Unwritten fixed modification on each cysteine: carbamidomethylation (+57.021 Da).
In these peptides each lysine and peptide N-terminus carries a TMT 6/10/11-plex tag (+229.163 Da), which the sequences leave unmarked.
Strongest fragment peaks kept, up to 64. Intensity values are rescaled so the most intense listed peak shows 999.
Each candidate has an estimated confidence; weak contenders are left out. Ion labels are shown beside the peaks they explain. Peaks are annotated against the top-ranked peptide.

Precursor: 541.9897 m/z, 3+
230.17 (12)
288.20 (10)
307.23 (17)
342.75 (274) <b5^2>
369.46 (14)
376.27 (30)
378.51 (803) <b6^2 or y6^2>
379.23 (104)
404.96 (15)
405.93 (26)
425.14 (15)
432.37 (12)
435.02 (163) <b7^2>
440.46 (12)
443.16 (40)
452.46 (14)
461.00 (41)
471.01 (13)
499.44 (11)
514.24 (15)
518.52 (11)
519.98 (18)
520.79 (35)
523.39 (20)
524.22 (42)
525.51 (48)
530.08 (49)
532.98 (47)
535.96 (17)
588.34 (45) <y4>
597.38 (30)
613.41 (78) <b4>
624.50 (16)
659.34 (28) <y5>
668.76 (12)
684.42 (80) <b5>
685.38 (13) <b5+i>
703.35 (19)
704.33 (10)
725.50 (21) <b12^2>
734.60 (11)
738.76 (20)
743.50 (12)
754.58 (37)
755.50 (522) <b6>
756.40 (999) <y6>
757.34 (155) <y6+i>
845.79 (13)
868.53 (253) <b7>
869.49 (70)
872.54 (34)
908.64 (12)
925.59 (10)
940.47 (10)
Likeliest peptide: AVVNAAIPAYHLR
Estimated confidence: almost certain
Precursor mass error: +0.8 ppm | Intensity explained: 77% | Bond coverage: 7 of 12 | Protein match: Serine/threonine-protein kinase Kist (UHMK1, Q8TAS1) | Location: 266-278 | Species: Homo sapiens | Precursor neutral mass: 1622.947 Da | Order taken from the database: A1-N4, Y10-L12

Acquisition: Species: Homo sapiens. Sample details: run type: fraction series; strain: Jurkat; material: cells; health: T-cell acute lymphoblastic leukemia cell line; time: 4 hours; tmt channels: vehicle (DMSO) x3, ALV1 1 µM, ALV2 1 µM; fraction: 7. For digestion, trypsin was used. The instrument was Orbitrap Fusion Lumos, and the fragmentation method was CID. Fragment m/z values are accurate only to about 0.5.